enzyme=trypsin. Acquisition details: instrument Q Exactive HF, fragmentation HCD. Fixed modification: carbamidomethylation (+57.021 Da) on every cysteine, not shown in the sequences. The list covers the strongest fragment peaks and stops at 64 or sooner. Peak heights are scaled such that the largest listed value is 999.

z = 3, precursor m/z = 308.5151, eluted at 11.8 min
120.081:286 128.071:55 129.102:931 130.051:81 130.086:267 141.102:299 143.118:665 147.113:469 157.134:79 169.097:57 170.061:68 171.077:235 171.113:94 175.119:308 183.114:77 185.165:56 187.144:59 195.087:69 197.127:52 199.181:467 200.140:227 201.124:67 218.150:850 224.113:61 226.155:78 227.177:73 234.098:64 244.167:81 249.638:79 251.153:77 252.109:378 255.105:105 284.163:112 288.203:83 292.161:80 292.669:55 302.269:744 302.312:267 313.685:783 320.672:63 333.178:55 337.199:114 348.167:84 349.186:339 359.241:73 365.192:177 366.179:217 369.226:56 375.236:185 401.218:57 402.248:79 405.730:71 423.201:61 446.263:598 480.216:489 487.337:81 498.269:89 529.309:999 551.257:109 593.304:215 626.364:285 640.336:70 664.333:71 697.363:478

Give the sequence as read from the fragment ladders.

The precursor ion (m/z 308.5151, charge 3+) has a neutral mass of 922.523 Da.

Series: y; read from: C-terminus; start: water plus a proton (19.018):
y1 147.113: +128.095 = K
y2 218.150: +71.037 = A
y3 333.178: +115.028 = D
y4 446.263: +113.085 = L/I
y6 640.336: +194.073 = a gap consistent with G + H
y7 697.363: +57.027 = G
From: last y ion; to: whole peptide (MH+); difference: 226.17 = a gap consistent with L/I + L/I

Together the steps give [226.17]G[194.073]LDAK, with each open stretch written as its mass. Any L could be I.

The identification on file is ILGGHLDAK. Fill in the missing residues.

IL accounts for the 226.17 gap (calc. 226.168).
GH accounts for the 194.073 gap (calc. 194.080).
Its calculated mass is 922.524 Da, and the precursor gives 922.523.

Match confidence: 0.99
Peak labels: 147.11 is y1; 218.15 is y2; 333.18 is y3; 446.26 is y4; 292.16 is y5++; 640.34 is y6; 320.67 is y6++; 697.36 is y7; 349.19 is y7++; 405.73 is y8++; 227.18 is b2; 129.10 is y1-H2O; 130.09 is y1-NH3; 200.14 is y2-H2O; 201.12 is y2-NH3; 199.18 is a2; 252.11 is internal-GGH; 365.19 is internal-LGGH; 366.18 is internal-HLD; 423.20 is internal-GHLD